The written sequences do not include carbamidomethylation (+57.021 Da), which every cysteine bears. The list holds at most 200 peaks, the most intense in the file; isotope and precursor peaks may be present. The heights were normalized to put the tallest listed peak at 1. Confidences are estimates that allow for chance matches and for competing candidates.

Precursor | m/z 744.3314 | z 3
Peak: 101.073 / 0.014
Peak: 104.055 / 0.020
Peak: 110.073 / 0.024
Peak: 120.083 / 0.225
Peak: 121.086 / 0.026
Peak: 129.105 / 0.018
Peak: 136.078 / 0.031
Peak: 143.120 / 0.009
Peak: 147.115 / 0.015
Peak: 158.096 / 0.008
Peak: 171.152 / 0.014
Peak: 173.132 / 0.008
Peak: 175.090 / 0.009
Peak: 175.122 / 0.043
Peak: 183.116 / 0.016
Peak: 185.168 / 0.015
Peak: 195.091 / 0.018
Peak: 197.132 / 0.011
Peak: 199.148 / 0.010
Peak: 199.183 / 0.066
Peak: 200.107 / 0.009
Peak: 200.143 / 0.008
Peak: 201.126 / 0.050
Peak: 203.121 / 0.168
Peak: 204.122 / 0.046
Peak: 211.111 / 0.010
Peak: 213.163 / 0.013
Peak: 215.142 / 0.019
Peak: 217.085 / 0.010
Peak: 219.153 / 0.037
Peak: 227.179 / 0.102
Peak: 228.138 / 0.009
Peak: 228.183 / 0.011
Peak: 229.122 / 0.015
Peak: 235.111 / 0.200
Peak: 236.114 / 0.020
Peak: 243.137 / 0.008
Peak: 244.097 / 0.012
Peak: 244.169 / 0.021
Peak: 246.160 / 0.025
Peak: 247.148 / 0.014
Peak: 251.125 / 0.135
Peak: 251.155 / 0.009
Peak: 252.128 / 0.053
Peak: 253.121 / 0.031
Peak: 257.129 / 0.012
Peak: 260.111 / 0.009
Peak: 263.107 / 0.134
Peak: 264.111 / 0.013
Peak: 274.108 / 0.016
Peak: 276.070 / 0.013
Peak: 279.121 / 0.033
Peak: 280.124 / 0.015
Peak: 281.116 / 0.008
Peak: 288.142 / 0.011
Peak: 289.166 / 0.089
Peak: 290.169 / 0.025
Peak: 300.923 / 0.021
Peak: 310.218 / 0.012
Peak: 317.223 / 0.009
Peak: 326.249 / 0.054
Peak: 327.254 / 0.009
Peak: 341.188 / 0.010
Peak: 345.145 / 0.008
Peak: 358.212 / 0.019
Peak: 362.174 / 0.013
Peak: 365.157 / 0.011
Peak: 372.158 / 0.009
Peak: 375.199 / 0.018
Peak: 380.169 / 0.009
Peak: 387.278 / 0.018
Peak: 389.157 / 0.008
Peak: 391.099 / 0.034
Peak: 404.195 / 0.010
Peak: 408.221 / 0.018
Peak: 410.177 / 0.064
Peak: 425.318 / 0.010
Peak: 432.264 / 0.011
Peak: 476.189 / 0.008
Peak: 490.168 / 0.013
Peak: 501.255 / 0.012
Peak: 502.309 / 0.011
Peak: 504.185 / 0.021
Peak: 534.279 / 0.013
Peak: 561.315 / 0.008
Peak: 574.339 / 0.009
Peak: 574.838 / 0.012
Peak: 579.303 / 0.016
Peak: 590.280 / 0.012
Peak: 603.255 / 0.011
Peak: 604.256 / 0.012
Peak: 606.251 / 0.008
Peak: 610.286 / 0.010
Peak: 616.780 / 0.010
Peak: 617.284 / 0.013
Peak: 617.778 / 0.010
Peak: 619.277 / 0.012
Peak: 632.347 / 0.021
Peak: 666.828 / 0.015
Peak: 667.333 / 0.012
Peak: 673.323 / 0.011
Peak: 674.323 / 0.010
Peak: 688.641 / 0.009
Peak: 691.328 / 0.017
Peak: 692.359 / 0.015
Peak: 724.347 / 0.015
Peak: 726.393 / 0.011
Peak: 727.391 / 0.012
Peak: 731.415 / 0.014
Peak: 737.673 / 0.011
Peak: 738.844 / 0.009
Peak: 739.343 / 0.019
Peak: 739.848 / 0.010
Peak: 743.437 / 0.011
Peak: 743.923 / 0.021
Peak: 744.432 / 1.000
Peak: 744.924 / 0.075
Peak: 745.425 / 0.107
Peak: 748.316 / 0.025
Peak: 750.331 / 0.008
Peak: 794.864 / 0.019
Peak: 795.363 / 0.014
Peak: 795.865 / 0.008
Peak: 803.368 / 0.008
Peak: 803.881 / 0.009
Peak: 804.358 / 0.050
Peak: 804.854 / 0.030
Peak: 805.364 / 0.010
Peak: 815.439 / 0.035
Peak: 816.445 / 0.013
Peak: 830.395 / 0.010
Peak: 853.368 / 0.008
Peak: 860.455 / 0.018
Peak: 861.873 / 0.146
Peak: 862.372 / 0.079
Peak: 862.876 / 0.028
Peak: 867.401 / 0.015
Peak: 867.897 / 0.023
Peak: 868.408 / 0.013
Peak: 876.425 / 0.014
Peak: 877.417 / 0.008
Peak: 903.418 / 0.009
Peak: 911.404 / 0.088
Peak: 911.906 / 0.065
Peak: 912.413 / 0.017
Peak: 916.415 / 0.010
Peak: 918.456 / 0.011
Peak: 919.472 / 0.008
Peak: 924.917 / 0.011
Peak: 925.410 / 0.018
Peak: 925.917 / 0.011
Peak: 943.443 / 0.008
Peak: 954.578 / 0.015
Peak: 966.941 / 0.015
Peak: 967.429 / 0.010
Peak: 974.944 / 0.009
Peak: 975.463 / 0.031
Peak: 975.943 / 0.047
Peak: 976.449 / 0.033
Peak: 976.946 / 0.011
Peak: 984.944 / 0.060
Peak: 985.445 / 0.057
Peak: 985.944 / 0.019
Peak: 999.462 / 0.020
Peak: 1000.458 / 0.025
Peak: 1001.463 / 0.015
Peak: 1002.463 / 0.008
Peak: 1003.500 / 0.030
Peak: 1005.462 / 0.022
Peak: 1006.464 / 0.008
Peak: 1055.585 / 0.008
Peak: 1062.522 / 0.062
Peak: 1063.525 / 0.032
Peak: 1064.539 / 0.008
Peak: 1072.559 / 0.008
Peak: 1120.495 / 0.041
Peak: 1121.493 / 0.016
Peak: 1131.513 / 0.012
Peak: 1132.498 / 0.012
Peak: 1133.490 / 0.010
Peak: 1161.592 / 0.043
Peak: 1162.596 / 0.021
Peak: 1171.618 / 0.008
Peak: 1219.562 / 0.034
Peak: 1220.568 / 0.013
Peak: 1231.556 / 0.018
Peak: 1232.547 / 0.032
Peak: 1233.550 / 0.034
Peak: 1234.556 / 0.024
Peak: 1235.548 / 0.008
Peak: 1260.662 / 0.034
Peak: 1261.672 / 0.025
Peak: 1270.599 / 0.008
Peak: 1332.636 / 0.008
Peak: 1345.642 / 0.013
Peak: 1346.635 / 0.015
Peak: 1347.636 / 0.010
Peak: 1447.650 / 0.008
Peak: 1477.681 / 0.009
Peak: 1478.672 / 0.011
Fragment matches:
* 175.122 = y1 +R
* 246.160 = y2 +A
* 619.277 = y5 +EDE
* 748.316 = y6 +E
* 876.425 = y7 +K
* 1005.462 = y8 +E
* 1120.495 = y9 +D
* 1219.562 = y10 +V
* 610.286 = y10++
* 1332.636 = y11 +I
* 666.828 = y11++
* 724.347 = y12++ +D
* 804.358 = y13++ +C
* 861.873 = y14++ +D
* 911.404 = y15++ +V
* 984.944 = y16++ +F
* 263.107 = b2 +DF
* 410.177 = b3 +F
* 158.096 = y1-NH3
* 975.943 = y16-H2O++
* 235.111 = a2
* 362.174 = int FVD
* 389.157 = int CDI
* 391.099 = int DCD
* 490.168 = int VDCD
* 504.185 = int DCDI
* 120.083 = imm F
* 121.086 = imm F 13C
* 236.114 = a2 13C
* 264.111 = b2 13C
* 667.333 = y11++ 13C
* 804.854 = y13++ 13C
* 862.372 = y14++ 13C
* 862.876 = y14++ 13C2
* 911.906 = y15++ 13C
* 912.413 = y15++ 13C2
* 976.449 = y16-H2O++ 13C
* 976.946 = y16-H2O++ 13C2
* 985.445 = y16++ 13C
* 985.944 = y16++ 13C2
* 1006.464 = y8 13C
* 1121.493 = y9 13C
* 1220.568 = y10 13C
Interpretation: DFFVDCDIVDEKEEDEAR (firm, 99%)
PTMs: only the fixed ones | Chemical formula: C94H139N23O38S | Mass error: +15.7 ppm | Explained intensity: 31% | Bonds covered: 14 of 17 | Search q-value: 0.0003 | Protein: ParB/Sulfiredoxin domain-containing protein (BTBSAS_110072, A0A2X0QEM9) | Location: 111-128 | Precursor neutral mass: 2229.972 Da

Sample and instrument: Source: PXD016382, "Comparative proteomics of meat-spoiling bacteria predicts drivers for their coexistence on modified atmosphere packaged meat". Experimental condition: material: bacterial cells; medium: meat simulation medium; time: exponential growth phase. Digestion protease: trypsin. Fragment spectra were generated by HCD and measured on Q Exactive HF-X.